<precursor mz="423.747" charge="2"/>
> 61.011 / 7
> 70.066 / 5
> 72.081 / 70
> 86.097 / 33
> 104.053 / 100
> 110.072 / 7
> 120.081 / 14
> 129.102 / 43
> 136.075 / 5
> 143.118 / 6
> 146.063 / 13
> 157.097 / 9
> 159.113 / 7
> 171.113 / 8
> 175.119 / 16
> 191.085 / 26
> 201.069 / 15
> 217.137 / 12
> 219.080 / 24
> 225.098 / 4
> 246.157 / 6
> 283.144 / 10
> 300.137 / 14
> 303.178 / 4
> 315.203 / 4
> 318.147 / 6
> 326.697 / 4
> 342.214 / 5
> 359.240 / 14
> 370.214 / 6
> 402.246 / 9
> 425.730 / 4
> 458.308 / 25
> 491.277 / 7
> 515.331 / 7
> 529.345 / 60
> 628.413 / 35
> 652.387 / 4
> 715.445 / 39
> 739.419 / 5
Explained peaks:
175.119: y1
246.157: y2
359.240: y3
458.308: y4
529.345: y5
628.413: y6
715.445: y7
219.080: b2
318.147: b3
342.214: y3-17
201.069: b2-18
300.137: b3-18
191.085: a2
143.118: VA-28 internal
171.113: VA internal
72.081: immonium V
86.097: immonium L/I
104.053: immonium M
Peptide call: MSVAVLAR
ID confidence: 99%
Chemical formula: C36H67N11O10S
Calculated monoisotopic mass: 845.4793 Da
Share of listed intensity explained: 72%
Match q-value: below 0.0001
Organism: Paracoccus denitrificans
Precursor neutral mass: 845.479 Da
Order not shown by the fragments: none
Apparently also in the isolation window: GVMLESHLVAGR (3+), giving b2 157.097, y3 303.178, y4 402.246, y5 515.331, y6 652.387, y7 739.419

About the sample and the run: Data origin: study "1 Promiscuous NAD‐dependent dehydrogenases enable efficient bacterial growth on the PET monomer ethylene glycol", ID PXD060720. This sample is of Paracoccus denitrificans SD1 origin. Experimental condition: material: cells. Digested with trypsin. Instrument: Orbitrap Exploris 480 (fragmentation by HCD).